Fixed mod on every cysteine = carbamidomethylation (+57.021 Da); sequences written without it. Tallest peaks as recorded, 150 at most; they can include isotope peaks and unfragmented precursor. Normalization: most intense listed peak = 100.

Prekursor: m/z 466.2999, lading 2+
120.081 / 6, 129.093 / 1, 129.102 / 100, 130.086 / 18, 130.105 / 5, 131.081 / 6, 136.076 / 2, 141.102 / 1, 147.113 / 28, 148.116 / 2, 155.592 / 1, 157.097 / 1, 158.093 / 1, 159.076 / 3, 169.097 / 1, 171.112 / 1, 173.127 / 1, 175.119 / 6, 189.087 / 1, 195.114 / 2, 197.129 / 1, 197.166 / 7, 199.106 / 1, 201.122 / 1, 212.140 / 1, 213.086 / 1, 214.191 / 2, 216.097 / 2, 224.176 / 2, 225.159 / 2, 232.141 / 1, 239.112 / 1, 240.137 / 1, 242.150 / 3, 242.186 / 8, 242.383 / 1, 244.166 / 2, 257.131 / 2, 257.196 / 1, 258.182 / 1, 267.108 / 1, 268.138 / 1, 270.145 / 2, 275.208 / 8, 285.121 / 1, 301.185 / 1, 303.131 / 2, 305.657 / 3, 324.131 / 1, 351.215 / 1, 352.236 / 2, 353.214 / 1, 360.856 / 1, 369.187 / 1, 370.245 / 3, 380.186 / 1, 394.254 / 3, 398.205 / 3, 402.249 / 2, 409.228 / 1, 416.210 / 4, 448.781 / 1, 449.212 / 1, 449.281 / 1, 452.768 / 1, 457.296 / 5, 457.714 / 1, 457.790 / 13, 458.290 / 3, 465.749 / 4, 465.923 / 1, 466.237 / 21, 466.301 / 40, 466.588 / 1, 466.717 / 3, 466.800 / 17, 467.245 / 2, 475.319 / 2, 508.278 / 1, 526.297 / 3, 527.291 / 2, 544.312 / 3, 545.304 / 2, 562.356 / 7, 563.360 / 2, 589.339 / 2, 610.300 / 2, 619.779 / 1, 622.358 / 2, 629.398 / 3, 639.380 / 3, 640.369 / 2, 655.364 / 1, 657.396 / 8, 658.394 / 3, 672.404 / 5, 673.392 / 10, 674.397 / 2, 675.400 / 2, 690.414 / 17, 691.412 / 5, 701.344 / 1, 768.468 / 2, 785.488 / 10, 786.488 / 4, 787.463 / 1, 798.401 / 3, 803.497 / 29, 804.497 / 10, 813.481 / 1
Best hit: KLQSSLKK
Confidence: almost certain, 99%
Runners-up: none
Modifications: none; Formula: C41H78N12O12; Calculated monoisotopic mass: 930.5862 Da; Intensity explained: 75%; Bonds covered: 7 of 7; Protein: Transcription factor BTF3 homolog 4 (BTF3L4, Q96K17); Protein positions: 38-45; Organism: Homo sapiens; Observed mass: 930.585 Da; Order taken from the database: none
Peaks accounted for:
y1	147.113
y2	275.208
y4	475.319
y5	562.356
y6	690.414
y7	803.497
y7^2	402.249
b2	242.186
b3	370.245
b5	544.312
b6	657.396
b7	785.488
y1-H2O	129.102
y1-NH3	130.086
y2-H2O	257.196
y2-NH3	258.182
y6-H2O	672.404
y6-NH3	673.392
b2-H2O	224.176
b2-NH3	225.159
b3-H2O	352.236
b3-NH3	353.214
b5-H2O	526.297
b6-H2O	639.380
b6-NH3	640.369
b7-NH3	768.468
a2	214.191
a6	629.398
precursor-H2O^2	457.296
precursor-NH3^2	457.790
precursor^2	466.301
int SL-CO	173.127
int SL	201.122
int QS	216.097
int LQ	242.150
int QSS-H2O	285.121
int QSS	303.131
y1-H2O 13C	130.105
y1 13C	148.116
precursor-NH3^2 13C	458.290
precursor^2 13C	466.800
y5 13C	563.360
b6 13C	658.394
y6-NH3 13C	674.397
y6-NH3 13C2	675.400
y6 13C	691.412
b7 13C	786.488
y7 13C	804.497

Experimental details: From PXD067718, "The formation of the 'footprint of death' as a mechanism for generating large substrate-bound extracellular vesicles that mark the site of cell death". The analysed material came from Homo sapiens. A431 cells treated with ABT-737 plus S63845; FOOD enriched in situ by PBS washes and trypsin/EDTA, lysed; SDS-PAGE, 10 bands per lane, in-gel trypsin digestion; nano-LC C18, Orbitrap Eclipse, positive DDA, HCD. Enzyme: trypsin. Spectra were recorded on Orbitrap Eclipse using HCD fragmentation.